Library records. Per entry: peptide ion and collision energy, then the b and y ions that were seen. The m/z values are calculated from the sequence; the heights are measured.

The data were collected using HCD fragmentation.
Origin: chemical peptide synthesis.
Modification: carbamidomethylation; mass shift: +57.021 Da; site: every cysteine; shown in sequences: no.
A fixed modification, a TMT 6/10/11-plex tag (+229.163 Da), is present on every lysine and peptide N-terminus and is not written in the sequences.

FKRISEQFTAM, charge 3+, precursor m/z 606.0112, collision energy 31
(150.058, 100) (y1)
(221.095, 68) (y2)
(322.143, 7) (y3)
(445.802, 4) (b3++)
(502.344, 2) (b4++)
(545.860, 2) (b5++)
(610.382, 21) (b6++)
(674.411, 52) (b7++)
(747.945, 66) (b8++)
(798.469, 95) (b9++)
(833.988, 52) (b10++)

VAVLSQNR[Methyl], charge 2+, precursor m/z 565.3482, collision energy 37
(189.135, 78) (y1)
(303.178, 7) (y2)
(329.239, 80) (b1)
(400.276, 64) (b2)
(431.236, 5) (y3)
(499.344, 100) (b3)
(518.268, 22) (y4)
(612.428, 68) (b4)
(631.352, 30) (y5)
(699.460, 37) (b5)
(730.421, 33) (y6)
(801.458, 99) (y7)
(827.519, 19) (b6)
(941.562, 19) (b7)

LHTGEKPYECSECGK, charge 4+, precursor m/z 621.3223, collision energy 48
(240.660, 33) (b2++)
(291.184, 17) (b3++)
(319.695, 18) (b4++)
(343.254, 99) (b1)
(375.566, 12) (b6+++)
(376.276, 38) (y1)
(384.216, 18) (b5++)
(407.917, 3) (b7+++)
(433.297, 100) (y2)
(480.313, 56) (b2)
(562.845, 34) (b6++)
(581.361, 9) (b3)
(593.328, 56) (y3)
(638.382, 9) (b4)
(692.903, 3) (b8++)
(722.370, 13) (y4)
(767.425, 19) (b5)
(809.402, 7) (y5)

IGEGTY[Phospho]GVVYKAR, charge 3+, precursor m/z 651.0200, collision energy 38
(175.119, 100) (y1)
(246.156, 27) (y2)
(302.211, 21) (y3++)
(343.254, 73) (b1)
(383.742, 67) (y4++)
(400.276, 37) (b2)
(433.276, 48) (y5++)
(482.811, 7) (y6++)
(511.321, 35) (y7++)
(529.318, 52) (b3)
(603.414, 11) (y3)
(632.836, 9) (y8++)
(683.360, 9) (y9++)
(687.387, 29) (b5)
(711.871, 49) (y10++)
(766.477, 34) (y4)
(804.903, 71) (y12++)
(853.452, 14) (b11++)
(865.546, 26) (y5)
(888.971, 42) (b12++)
(930.417, 8) (b6)
(987.439, 36) (b7)
(1021.636, 9) (y7)
(1086.507, 24) (b8)
(1185.575, 8) (b9)

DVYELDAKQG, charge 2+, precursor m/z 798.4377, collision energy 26
(345.197, 32) (b1)
(444.266, 28) (b2)
(561.356, 12) (y3)
(607.329, 22) (b3)
(632.393, 87) (y4)
(696.892, 61) (b8++)
(736.371, 35) (b4)
(747.420, 30) (y5)
(760.922, 57) (b9++)
(849.456, 18) (b5)
(860.504, 29) (y6)
(964.482, 100) (b6)
(989.547, 25) (y7)
(1035.520, 7) (b7)
(1152.610, 38) (y8)
(1251.678, 28) (y9)

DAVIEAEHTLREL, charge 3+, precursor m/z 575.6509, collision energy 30
(132.102, 8) (y1)
(345.197, 8) (b1)
(384.722, 86) (y6++)
(416.234, 12) (b2)
(417.246, 10) (y3)
(449.243, 15) (y7++)
(484.762, 42) (y8++)
(515.303, 94) (b3)
(530.330, 40) (y4)
(547.788, 47) (b8++)
(549.283, 14) (y9++)
(598.311, 33) (b9++)
(628.387, 60) (b4)
(631.377, 100) (y5)
(654.854, 9) (b10++)
(757.429, 67) (b5)
(768.436, 63) (y6)
(828.466, 31) (b6)
(897.479, 28) (y7)
(957.509, 59) (b7)
(968.516, 23) (y8)
(1097.559, 16) (y9)

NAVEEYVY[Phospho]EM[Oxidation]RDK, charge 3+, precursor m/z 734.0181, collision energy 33
(324.206, 11) (y3++)
(344.213, 28) (b1)
(376.276, 100) (y1)
(397.723, 53) (y4++)
(415.250, 27) (b2)
(462.245, 8) (y5++)
(491.303, 24) (y2)
(514.319, 30) (b3)
(583.759, 9) (y6++)
(643.361, 26) (b4)
(714.825, 23) (y8++)
(772.404, 53) (b5)
(779.347, 13) (y9++)
(855.376, 12) (b11++)
(893.402, 15) (y11++)
(912.889, 34) (b12++)
(928.921, 17) (y12++)
(935.467, 26) (b6)
(1034.536, 21) (b7)
(1277.565, 11) (b8)
(1406.608, 13) (b9)

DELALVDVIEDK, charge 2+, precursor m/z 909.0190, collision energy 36
(345.197, 45) (b1)
(376.276, 100) (y1)
(474.240, 75) (b2)
(491.303, 29) (y2)
(587.324, 69) (b3)
(620.345, 30) (y3)
(658.361, 95) (b4)
(733.429, 26) (y4)
(771.445, 60) (b5)
(832.498, 34) (y5)
(870.513, 28) (b6)
(947.525, 34) (y6)
(985.540, 67) (b7)
(1046.593, 22) (y7)
(1084.609, 27) (b8)
(1159.677, 19) (y8)
(1197.693, 11) (b9)
(1230.714, 22) (y9)
(1326.735, 5) (b10)
(1343.798, 12) (y10)
(1441.762, 12) (b11)
(1472.841, 7) (y11)

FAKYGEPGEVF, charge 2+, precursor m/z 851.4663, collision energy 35
(166.086, 7) (y1)
(265.155, 7) (y2)
(377.239, 13) (b1)
(448.276, 8) (b2)
(513.313, 13) (b5++)
(548.271, 15) (y5)
(577.834, 76) (b6++)
(626.361, 12) (b7++)
(654.871, 26) (b8++)
(719.393, 100) (b9++)
(768.927, 15) (b10++)
(805.534, 9) (b3)
(968.597, 5) (b4)
(1025.618, 5) (b5)
(1154.661, 18) (b6)
(1254.657, 2) (y9)
(1308.735, 1) (b8)
(1325.694, 2) (y10)
(1437.778, 2) (b9)

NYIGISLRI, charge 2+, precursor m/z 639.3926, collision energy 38
(132.102, 7) (y1)
(288.203, 9) (y2)
(344.213, 65) (b1)
(401.287, 9) (y3)
(488.319, 12) (y4)
(507.276, 66) (b2)
(573.845, 73) (b8++)
(620.361, 61) (b3)
(658.425, 48) (y6)
(677.382, 100) (b4)
(771.509, 29) (y7)
(790.466, 73) (b5)
(877.498, 66) (b6)
(934.572, 34) (y8)
(990.582, 11) (b7)